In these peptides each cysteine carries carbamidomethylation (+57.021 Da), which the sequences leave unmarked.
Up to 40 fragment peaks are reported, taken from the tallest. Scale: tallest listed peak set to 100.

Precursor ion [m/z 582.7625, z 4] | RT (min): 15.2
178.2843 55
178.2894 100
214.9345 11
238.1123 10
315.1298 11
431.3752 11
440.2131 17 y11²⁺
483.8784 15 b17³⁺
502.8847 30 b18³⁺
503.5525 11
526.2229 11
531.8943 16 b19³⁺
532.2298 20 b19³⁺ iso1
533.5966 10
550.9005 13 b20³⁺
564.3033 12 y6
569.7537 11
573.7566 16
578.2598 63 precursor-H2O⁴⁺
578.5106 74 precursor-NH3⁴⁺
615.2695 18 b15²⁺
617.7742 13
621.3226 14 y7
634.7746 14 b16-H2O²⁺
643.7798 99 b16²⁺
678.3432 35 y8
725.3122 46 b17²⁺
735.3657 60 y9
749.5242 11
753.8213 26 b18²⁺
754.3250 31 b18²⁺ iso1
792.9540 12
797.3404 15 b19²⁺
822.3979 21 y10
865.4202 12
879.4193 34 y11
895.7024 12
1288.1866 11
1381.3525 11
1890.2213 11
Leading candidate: HSSGGGSR(me)GGSSSGGGYGSGGGGSSSVK [30%]
Measured neutral mass: 2327.021 Da

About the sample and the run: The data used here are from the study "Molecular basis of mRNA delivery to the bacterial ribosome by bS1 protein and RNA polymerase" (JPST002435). The sample analysed here came from Escherichia coli. Recorded for this sample: fraction: peptide SEC fraction 10. Peptides were produced with trypsin as the protease. Mass spectrometer Orbitrap Fusion Lumos, fragmentation HCD.